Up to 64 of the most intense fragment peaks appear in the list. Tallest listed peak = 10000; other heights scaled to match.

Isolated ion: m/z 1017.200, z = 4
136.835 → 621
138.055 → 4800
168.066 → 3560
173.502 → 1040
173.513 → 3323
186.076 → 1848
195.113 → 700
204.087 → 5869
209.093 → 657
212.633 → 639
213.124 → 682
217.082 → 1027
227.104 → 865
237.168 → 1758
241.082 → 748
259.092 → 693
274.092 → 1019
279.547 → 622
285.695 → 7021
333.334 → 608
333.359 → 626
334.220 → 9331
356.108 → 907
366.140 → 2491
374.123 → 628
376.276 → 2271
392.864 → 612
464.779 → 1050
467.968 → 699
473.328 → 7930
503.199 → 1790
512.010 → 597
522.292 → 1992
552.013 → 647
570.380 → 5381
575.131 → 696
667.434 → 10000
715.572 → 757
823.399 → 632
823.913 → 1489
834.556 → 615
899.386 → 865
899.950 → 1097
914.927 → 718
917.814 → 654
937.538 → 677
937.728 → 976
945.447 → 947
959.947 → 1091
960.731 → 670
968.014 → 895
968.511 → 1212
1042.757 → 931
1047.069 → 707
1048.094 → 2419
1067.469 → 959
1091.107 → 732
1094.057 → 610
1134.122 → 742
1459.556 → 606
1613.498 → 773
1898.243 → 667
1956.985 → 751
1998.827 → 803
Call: (tmt)-K(tmt)EPDDSRDEDEDEDESSEEDSEDEEPPPK(tmt)
Probability correct: 90%
Modifications: a TMT 6/10/11-plex tag on the N-terminus, a TMT 6/10/11-plex tag on K1 and a TMT 6/10/11-plex tag on K29; Calculated monoisotopic mass: 4064.7710 Da; Cleavages seen: 9 of 28; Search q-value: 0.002; Species: Homo sapiens; Neutral mass: 4064.771 Da
Assigned peaks:
136.835 → 621 (unknown)
138.055 → 4800 (unknown)
168.066 → 3560 (unknown)
173.502 → 1040 (unknown)
173.513 → 3323 (unknown)
186.076 → 1848 (unknown)
195.113 → 700 (int PP)
204.087 → 5869 (unknown)
209.093 → 657 (int EP-H2O)
212.633 → 639 (unknown)
213.124 → 682 (unknown)
217.082 → 1027 (int ES)
227.104 → 865 (int EP)
237.168 → 1758 (y2(2+))
241.082 → 748 (int EE-H2O)
259.092 → 693 (int EE)
274.092 → 1019 (unknown)
279.547 → 622 (unknown)
285.695 → 7021 (y3(2+))
333.334 → 608 (unknown)
333.359 → 626 (unknown)
334.220 → 9331 (y4(2+))
356.108 → 907 (unknown)
366.140 → 2491 (unknown)
374.123 → 628 (unknown)
376.276 → 2271 (y1)
392.864 → 612 (unknown)
464.779 → 1050 (b4(2+))
467.968 → 699 (unknown)
473.328 → 7930 (y2)
503.199 → 1790 (unknown)
512.010 → 597 (unknown)
522.292 → 1992 (b5(2+))
552.013 → 647 (unknown)
570.380 → 5381 (y3)
575.131 → 696 (unknown)
667.434 → 10000 (y4)
715.572 → 757 (unknown)
823.399 → 632 (b10(2+))
823.913 → 1489 (unknown)
834.556 → 615 (unknown)
899.386 → 865 (unknown)
899.950 → 1097 (unknown)
914.927 → 718 (unknown)
917.814 → 654 (unknown)
937.538 → 677 (unknown)
937.728 → 976 (unknown)
945.447 → 947 (b12(2+))
959.947 → 1091 (unknown)
960.731 → 670 (unknown)
968.014 → 895 (unknown)
968.511 → 1212 (unknown)
1042.757 → 931 (unknown)
1047.069 → 707 (unknown)
1048.094 → 2419 (unknown)
1067.469 → 959 (b14(2+))
1091.107 → 732 (unknown)
1094.057 → 610 (unknown)
1134.122 → 742 (unknown)
1459.556 → 606 (unknown)
1613.498 → 773 (unknown)
1898.243 → 667 (unknown)
1956.985 → 751 (unknown)
1998.827 → 803 (unknown)

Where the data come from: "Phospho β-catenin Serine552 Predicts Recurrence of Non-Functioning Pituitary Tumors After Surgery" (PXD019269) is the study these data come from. Source organism: Homo sapiens. Experimental condition: material: pituitary tumour tissue; clinical group: non-functioning pituitary tumour; extract: TiO2 phosphopeptide enrichment; tmt channels: non-invasive/non-recurrent (126), invasive (127, 129), recurrent (130); fraction: bRPLC fraction 8. Proteins were cut into peptides with trypsin. Peptides were fragmented with HCD and the spectra were recorded on LTQ Orbitrap.